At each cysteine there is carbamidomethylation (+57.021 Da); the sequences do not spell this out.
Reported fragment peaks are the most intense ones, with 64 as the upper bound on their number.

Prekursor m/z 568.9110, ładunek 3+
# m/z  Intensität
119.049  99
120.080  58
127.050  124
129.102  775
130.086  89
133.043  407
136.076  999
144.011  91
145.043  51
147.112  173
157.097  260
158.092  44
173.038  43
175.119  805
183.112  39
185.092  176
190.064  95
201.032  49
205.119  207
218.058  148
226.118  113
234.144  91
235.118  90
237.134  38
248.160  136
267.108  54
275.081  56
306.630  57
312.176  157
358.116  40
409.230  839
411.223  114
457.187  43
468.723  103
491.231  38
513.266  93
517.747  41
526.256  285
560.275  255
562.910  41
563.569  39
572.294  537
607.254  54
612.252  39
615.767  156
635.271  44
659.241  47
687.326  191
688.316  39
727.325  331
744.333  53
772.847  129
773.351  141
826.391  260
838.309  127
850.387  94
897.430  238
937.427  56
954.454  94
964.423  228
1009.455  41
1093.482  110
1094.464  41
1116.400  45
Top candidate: CGGTVHENYDYPHR
Posterior probability: 99%
Next best: none close
Modified residues: only the fixed ones | Formula: C72H101N23O24S | Calculated mass: 1703.7111 Da | Precursor mass error: +0.1 ppm | Share of listed intensity explained: 57% | Backbone bonds with an ion: 12 of 13 | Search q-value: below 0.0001 | Protein match: Dyp-type peroxidase (TRIADDRAFT_20245, B3RLX2) | Position in protein: 65-78 | Neutral mass: 1703.711 Da | Stretches of unproven order: T4-V5
Fragment annotation: 175.119 y1; 312.176 y2; 409.230 y3; 205.119 y3++; 572.294 y4; 687.326 y5; 850.387 y6; 964.423 y7; 1093.482 y8; 615.767 y9++; 744.333 y12++; 772.847 y13++; 218.058 b2; 275.081 b3; 612.252 b6; 306.630 b6++; 158.092 y1-NH3; 607.254 y9-NH3++; 358.116 b4-H2O; 457.187 b5-H2O; 838.309 b8-NH3; 1116.400 b10-NH3; 133.043 a1; 190.064 a2; 562.910 precursor-H2O+++; 235.118 int(PH); 237.134 int(VH); 267.108 int(HE); 136.076 imm(Y); 773.351 y13++ isotope

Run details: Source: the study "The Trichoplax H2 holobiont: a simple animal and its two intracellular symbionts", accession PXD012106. organism=Trichoplax sp. H2. Sample conditions: material: whole animals. Protein digestion was performed with trypsin. Instrument and fragmentation method: Q Exactive, HCD.